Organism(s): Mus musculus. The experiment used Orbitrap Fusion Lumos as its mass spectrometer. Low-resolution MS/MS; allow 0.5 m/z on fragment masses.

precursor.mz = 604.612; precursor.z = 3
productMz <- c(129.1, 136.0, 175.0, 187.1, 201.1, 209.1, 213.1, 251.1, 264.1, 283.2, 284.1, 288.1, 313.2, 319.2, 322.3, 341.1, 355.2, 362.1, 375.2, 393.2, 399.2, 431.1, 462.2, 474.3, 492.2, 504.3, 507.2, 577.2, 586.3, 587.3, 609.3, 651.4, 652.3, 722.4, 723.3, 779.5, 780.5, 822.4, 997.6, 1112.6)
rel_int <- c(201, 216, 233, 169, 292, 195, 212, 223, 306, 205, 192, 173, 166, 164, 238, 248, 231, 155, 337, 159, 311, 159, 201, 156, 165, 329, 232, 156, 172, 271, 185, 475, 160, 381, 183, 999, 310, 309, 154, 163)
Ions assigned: 175.0 y1, 288.1 y2, 375.2 y3, 504.3 y4, 651.4 y5, 722.4 y6, 779.5 y7, 362.1 b3, 264.1 b3-H3PO4, 393.2 b4-H3PO4, 822.4 b8-H3PO4 or y15^2+, 652.3 y5 13C, 723.3 y6 13C, 780.5 y7 13C
Leading candidate: S[Phospho]PPESLNDLGAFESLR
Assignment confidence: likely
Alternatives: SPPES[Phospho]LNDLGAFESLR, unlikely
The fragments leave the site open.
Protein: Syndetin (Vps50, Q8CI71)
Protein positions: 15-30
Observed mass: 1810.814 Da